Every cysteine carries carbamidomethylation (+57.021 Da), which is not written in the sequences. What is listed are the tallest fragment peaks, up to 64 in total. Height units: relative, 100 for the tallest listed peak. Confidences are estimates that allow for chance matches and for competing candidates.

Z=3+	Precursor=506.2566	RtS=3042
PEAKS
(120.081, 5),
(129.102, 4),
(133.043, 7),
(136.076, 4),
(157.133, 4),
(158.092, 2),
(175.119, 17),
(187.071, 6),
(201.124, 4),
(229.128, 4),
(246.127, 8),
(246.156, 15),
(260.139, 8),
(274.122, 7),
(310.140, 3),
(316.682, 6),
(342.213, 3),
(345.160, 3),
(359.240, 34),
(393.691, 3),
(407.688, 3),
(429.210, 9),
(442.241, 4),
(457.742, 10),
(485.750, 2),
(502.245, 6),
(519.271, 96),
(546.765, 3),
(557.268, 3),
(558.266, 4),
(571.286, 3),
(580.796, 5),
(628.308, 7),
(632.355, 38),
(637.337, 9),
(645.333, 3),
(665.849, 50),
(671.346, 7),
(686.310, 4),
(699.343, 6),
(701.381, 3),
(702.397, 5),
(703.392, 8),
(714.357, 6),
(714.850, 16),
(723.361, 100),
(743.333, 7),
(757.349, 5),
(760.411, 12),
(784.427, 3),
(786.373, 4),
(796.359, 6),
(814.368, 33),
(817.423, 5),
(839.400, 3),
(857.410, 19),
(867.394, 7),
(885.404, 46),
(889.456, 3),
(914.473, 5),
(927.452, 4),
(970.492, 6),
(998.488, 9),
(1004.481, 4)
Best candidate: AN[Deamidated]GLRDEGALCLAR
Est. probability: 0.99
Other contenders: none in contention
Modified residues: deamidation on N2; Elemental formula: C61H105N21O22S; Precursor error: +1.1 ppm; Backbone bonds with an ion: 13 of 13; Source protein: Protein NLRC3 (KIW84_023345, A0A9D4YDX6); Location: 520-533; Taxon: Pisum sativum; Neutral mass: 1515.748 Da
Annotated peaks:
175.12  y1
246.16  y2
359.24  y3
519.27  y4
260.14  y4 2+
632.36  y5
316.68  y5 2+
703.39  y6
760.41  y7
889.46  y8
1004.48  y9
580.80  y10 2+
637.34  y11 2+
665.85  y12 2+
723.36  y13 2+
187.07  b2
628.31  b6
757.35  b7
814.37  b8
407.69  b8 2+
885.40  b9
998.49  b10
158.09  y1-NH3
229.13  y2-NH3
342.21  y3-NH3
502.25  y4-NH3
714.36  y13-H2O 2+
714.85  y13-NH3 2+
796.36  b8-H2O
867.39  b9-H2O
786.37  a8
857.41  a9
970.49  a10
246.13  int LC-CO
274.12  int LC
345.16  int ALC
442.24  int N[Deamidated]GLR
133.04  C(cam) immonium

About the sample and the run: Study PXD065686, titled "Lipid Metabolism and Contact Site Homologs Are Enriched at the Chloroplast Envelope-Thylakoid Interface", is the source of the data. Origin (species): Lathyrus oleraceus. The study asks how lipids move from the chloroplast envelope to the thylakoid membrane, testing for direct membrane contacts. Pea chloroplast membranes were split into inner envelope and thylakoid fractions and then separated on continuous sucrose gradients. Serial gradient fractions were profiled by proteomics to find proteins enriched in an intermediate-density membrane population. Experimental condition: material: chloroplast membrane fraction; extract: sucrose gradient membrane fraction, in-gel tryptic digest. Proteins were proteolysed with trypsin. Instrument: Orbitrap Eclipse.